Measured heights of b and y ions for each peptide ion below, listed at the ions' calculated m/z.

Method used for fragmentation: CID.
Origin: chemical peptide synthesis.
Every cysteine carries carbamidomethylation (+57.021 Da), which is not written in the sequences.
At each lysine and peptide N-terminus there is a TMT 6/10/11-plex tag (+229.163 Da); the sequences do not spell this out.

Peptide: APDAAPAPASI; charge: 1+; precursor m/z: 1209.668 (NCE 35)
387.2238 : 6 "y4" | 398.2601 : 5 "b2" | 513.2870 : 73 "b3" | 555.3137 : 28 "y6" | 584.3242 : 38 "b4" | 626.3508 : 6 "y7" | 655.3613 : 100 "b5" | 697.3879 : 2 "y8" | 752.4140 : 10 "b6" | 823.4511 : 74 "b7" |
909.4677 : 54 "y10" | 920.5039 : 1 "b8" | 991.5410 : 27 "b9" | 1078.5730 : 29 "b10"

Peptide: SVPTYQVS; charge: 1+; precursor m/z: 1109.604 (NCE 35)
317.2022 : 3 "b1" | 416.2707 : 32 "b2" | 614.3711 : 10 "b4" | 694.3406 : 24 "y6" | 777.4344 : 31 "b5" | 793.4091 : 6 "y7" | 905.4930 : 73 "b6" | 1004.5614 : 100 "b7"

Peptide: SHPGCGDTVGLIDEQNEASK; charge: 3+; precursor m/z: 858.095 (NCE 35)
317.2022 : 4 "b1" | 332.1974 : 6 "y4^2" | 376.2757 : 66 "y1" | 413.1974 : 1 "b6^2" | 453.2481 : 4 "y6^2" | 454.2611 : 38 "b2" | 463.3078 : 39 "y2" | 470.7108 : 5 "b7^2" | 517.7694 : 4 "y7^2" | 521.2347 : 9 "b8^2" |
534.3448 : 55 "y3" | 551.3139 : 6 "b3" | 570.7689 : 18 "b9^2" | 575.2829 : 10 "y8^2" | 599.2796 : 79 "b10^2" | 608.3354 : 6 "b4" | 631.8250 : 8 "y9^2" | 655.8217 : 56 "b11^2" | 663.3875 : 24 "y4" | 712.3637 : 59 "b12^2" |
716.8777 : 8 "y11^2" | 766.4119 : 9 "y12^2" | 768.3660 : 48 "b5" | 769.8772 : 83 "b13^2" | 777.4304 : 52 "y5" | 816.9357 : 14 "y13^2" | 825.3875 : 100 "b6" | 834.3984 : 88 "b14^2" | 874.4492 : 1 "y14^2" | 898.4277 : 49 "b15^2" |
902.9600 : 4 "y15^2" | 905.4890 : 30 "y6" | 940.4144 : 11 "b7" | 955.4492 : 31 "b16^2" | 982.9753 : 16 "y16^2" | 1011.4860 : 12 "y17^2" | 1019.9705 : 36 "b17^2" | 1034.5316 : 25 "y7" | 1041.4622 : 9 "b8" | 1055.4890 : 49 "b18^2" |
1060.0123 : 34 "y18^2" | 1099.0051 : 43 "b19^2" | 1128.5419 : 1 "y19^2" | 1140.5305 : 24 "b9" | 1149.5585 : 52 "y8" | 1197.5520 : 6 "b10" | 1262.6426 : 22 "y9" | 1310.6361 : 11 "b11" | 1423.7201 : 8 "b12" | 1432.7480 : 16 "y11" |
1538.7471 : 6 "b13" | 1632.8641 : 2 "y13" | 1667.7897 : 2 "b14" | 1795.8483 : 2 "b15" | 1964.9432 : 1 "y16"

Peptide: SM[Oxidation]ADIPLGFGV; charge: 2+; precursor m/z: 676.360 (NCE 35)
322.1761 : 2 "y3" | 379.1976 : 4 "y4" | 589.3344 : 100 "y6" | 650.3017 : 2 "b4" | 702.4185 : 1 "y7" | 763.3857 : 54 "b5" | 973.5226 : 10 "b7" | 1030.5441 : 11 "b8"

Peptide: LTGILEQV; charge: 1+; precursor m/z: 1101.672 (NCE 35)
343.2543 : 5 "b1" | 444.3019 : 10 "b2" | 501.3234 : 23 "b3" | 614.4075 : 57 "b4" | 727.4915 : 53 "b5" | 759.4247 : 3 "y7" | 856.5341 : 100 "b6" | 984.5927 : 85 "b7"

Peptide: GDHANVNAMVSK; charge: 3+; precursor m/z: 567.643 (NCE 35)
270.1424 : 2 "b3^2" | 305.6609 : 1 "b4^2" | 362.6824 : 15 "b5^2" | 376.2757 : 17 "y1" | 402.2186 : 2 "b2" | 412.2166 : 18 "b6^2" | 463.3078 : 61 "y2" | 469.2381 : 25 "b7^2" | 504.7567 : 100 "b8^2" | 539.2775 : 5 "b3" |
546.3077 : 7 "y8^2" | 570.2769 : 6 "b9^2" | 610.3146 : 4 "b4" | 619.8111 : 54 "b10^2" | 650.3557 : 2 "y10^2" | 663.3271 : 13 "b11^2" | 693.4167 : 25 "y4" | 724.3575 : 2 "b5" | 764.4538 : 9 "y5" | 823.4260 : 3 "b6" |
878.4967 : 8 "y6" | 977.5651 : 1 "y7"

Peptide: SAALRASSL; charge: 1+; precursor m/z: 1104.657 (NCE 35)
317.2022 : 5 "b1" | 388.2393 : 26 "b2" | 459.2765 : 66 "b3" | 533.3042 : 11 "y5" | 572.3605 : 68 "b4" | 646.3882 : 10 "y6" | 717.4254 : 18 "y7" | 728.4617 : 95 "b5" | 788.4625 : 19 "y8" | 799.4988 : 18 "b6" |
886.5308 : 29 "b7" | 973.5628 : 100 "b8"